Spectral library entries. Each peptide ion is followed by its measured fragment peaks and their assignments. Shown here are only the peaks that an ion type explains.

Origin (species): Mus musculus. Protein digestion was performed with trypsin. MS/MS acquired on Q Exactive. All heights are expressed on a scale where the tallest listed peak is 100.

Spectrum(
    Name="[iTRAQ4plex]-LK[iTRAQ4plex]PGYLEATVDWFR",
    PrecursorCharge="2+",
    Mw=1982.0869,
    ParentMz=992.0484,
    x=np.array([136.075, 145.108, 159.092, 175.119, 230.199, 258.192, 305.161, 318.144, 502.395, 508.266, 530.390, 560.271, 623.291, 847.531, 894.447, 1136.569, 1299.642, 1356.654, 1453.712]),
    int=np.array([8, 38, 26, 39, 8, 10, 13, 11, 19, 100, 35, 10, 8, 10, 29, 8, 18, 10, 66]),
    ann=["imm Y", "intact tag", "imm W", "y(1)", "a(1)", "b(1)", "y(2)-NH3", "internal PGY", "a(2)", "y(3)", "b(2)", "y(9)-NH3^2+", "y(4)", "b(5)", "y(7)", "y(9)", "y(10)", "y(11)", "y(12)"]
)
Estimated probability: 0.99

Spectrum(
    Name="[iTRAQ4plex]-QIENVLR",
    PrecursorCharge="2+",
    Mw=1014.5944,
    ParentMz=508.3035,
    x=np.array([145.109, 158.092, 175.119, 245.173, 271.176, 273.168, 288.203, 386.252, 499.791, 501.313, 629.338, 630.357, 728.406, 743.442]),
    int=np.array([69, 16, 100, 9, 13, 24, 22, 10, 33, 21, 38, 22, 23, 55]),
    ann=["intact tag", "y(1)-NH3", "y(1)", "a(1)", "y(2)-NH3", "b(1)", "y(2)", "b(2)", "precursor-NH3^2+", "y(4)", "b(4)", "y(5)", "b(5)", "y(6)"]
)
Estimated probability: 0.99

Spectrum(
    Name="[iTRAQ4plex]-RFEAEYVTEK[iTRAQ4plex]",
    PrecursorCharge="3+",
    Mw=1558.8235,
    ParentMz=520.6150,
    x=np.array([136.076, 145.108, 289.165, 291.215, 324.683, 389.204, 402.247, 420.258, 456.739, 470.736, 503.295, 577.322, 620.373, 631.332, 648.360, 749.407, 760.375, 777.402, 894.464, 912.471, 940.466]),
    int=np.array([52, 12, 12, 100, 9, 44, 18, 29, 9, 19, 16, 11, 19, 4, 10, 21, 5, 73, 4, 22, 28]),
    ann=["imm Y", "intact tag", "b(3)^2+", "y(1)", "b(4)^2+", "b(5)^2+", "y(2)-H2O", "y(2)", "y(6)^2+", "b(6)^2+", "y(3)-H2O", "b(3)", "y(4)", "b(4)-NH3", "b(4)", "a(5)", "b(5)-NH3", "b(5)", "y(6)-H2O", "y(6)", "b(6)"]
)
Estimated probability: 0.99

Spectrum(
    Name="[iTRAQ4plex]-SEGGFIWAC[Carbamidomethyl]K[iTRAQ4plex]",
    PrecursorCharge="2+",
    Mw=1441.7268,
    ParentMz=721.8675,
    x=np.array([120.081, 145.108, 159.092, 204.145, 232.140, 291.214, 333.189, 361.183, 418.204, 451.246, 475.227, 522.283, 594.301, 622.296, 707.386, 708.362, 735.380, 821.448, 1082.558]),
    int=np.array([23, 70, 27, 15, 29, 93, 13, 18, 13, 100, 68, 98, 75, 96, 15, 86, 41, 23, 9]),
    ann=["imm F", "intact tag", "imm W", "a(1)", "b(1)", "y(1)", "a(2)", "b(2)", "b(3)", "y(2)", "b(4)", "y(3)", "a(5)", "b(5)", "a(6)", "y(4)", "b(6)", "y(5)", "y(8)"]
)
Estimated probability: 0.99

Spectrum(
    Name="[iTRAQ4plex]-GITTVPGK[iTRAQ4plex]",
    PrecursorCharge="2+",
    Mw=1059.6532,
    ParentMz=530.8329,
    x=np.array([145.108, 174.135, 202.131, 287.220, 291.215, 298.176, 315.215, 348.237, 355.198, 388.268, 398.252, 416.263, 427.280, 445.290, 489.316, 499.300, 517.311, 521.830, 544.359, 588.386, 598.369, 616.380, 645.407, 746.455]),
    int=np.array([4, 4, 18, 12, 15, 1, 12, 10, 3, 2, 8, 6, 2, 100, 1, 20, 8, 1, 9, 2, 8, 3, 3, 6]),
    ann=["intact tag", "a(1)", "b(1)", "a(2)", "y(1)", "internal TVP", "b(2)", "y(2)", "internal TVPG", "a(3)", "b(3)-H2O", "b(3)", "y(3)-H2O", "y(3)", "a(4)", "b(4)-H2O", "b(4)", "precursor-H2O^2+", "y(4)", "a(5)", "b(5)-H2O", "b(5)", "y(5)", "y(6)"]
)
Estimated probability: 0.99